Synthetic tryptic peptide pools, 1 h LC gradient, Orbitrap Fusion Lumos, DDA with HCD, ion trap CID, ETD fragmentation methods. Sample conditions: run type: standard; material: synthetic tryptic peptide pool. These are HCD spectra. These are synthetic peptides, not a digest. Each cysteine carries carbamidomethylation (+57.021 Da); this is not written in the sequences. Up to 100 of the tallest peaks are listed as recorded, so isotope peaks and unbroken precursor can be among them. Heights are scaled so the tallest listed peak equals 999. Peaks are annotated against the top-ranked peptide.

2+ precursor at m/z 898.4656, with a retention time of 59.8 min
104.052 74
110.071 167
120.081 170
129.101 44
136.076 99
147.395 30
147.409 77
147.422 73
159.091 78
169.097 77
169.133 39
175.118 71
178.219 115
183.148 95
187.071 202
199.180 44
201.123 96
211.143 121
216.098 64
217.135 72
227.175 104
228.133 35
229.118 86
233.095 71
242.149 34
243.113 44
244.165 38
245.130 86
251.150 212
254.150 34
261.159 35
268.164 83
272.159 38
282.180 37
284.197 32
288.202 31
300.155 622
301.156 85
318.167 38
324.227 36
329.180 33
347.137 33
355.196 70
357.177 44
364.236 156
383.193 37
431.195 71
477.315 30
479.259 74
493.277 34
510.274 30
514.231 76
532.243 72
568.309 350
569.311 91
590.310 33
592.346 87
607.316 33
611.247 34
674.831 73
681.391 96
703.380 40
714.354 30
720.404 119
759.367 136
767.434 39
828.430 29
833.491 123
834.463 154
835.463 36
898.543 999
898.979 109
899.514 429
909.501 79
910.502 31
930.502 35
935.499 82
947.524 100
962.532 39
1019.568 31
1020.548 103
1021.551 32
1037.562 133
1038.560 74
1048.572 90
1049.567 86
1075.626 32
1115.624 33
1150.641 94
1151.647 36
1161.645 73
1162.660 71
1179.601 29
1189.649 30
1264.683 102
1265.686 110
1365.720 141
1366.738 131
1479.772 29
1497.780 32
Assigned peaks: 104.052 imm(M); 110.071 imm(H); 187.071 b2; 272.159 a3; 300.155 b3; 301.156 b3 isotope; 318.167 y3; 329.180 internal-TNL; 347.137 internal-MTN; 357.177 internal-LQD; 364.236 internal-IIH; 431.195 b4; 477.315 internal-IIHL; 479.259 internal-DIIH; 493.277 internal-HLLE; 510.274 y9-H2O 2+; 514.231 b5-H2O; 532.243 b5; 568.309 y5; 569.311 y5 isotope; 674.831 b12-NH3 2+; 681.391 y6; 759.367 b7; 909.501 y8; 910.502 y8 isotope; 1020.548 y9-NH3; 1021.551 y9-NH3 isotope; 1037.562 y9; 1038.560 y9 isotope; 1150.641 y10; 1151.647 y10 isotope; 1264.683 y11; 1265.686 y11 isotope
Putative IDs:
- ADIMTNLQDIIHLLEG	99%
PTMs: none; Theoretical neutral mass: 1794.9186 Da; Mass error: -1.1 ppm; Neutral mass: 1794.917 Da